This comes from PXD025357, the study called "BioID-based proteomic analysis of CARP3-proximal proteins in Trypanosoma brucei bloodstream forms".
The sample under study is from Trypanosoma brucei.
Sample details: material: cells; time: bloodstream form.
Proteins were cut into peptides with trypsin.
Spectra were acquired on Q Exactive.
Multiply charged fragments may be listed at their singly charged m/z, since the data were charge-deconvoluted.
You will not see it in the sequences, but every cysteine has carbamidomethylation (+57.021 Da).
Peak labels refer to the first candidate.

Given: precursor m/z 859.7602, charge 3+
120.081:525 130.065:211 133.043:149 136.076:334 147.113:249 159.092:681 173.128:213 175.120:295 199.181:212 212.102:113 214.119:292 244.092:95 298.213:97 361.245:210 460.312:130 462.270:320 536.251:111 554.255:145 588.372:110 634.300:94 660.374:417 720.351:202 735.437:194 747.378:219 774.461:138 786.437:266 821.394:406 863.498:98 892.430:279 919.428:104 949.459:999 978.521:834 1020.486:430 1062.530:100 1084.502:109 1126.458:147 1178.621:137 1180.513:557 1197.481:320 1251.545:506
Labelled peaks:
120.08,immonium F
147.11,y(1)
159.09,immonium W
212.10,int. GGP
361.25,y(3)
460.31,y(4)
536.25,b(7)-H2O
554.26,b(7)
588.37,y(5)
735.44,y(6)
747.38,y(12) 2+
863.50,y(7)
919.43,b(11)-H2O
978.52,y(8)
1084.50,b(12)
1178.62,y(10)
Match: GGDGGPLGPQTFWESIDQFQVTLK - 90%
Modified residues: none; Calculated monoisotopic mass: 2576.2547 Da; Backbone bonds with an ion: 10 of 23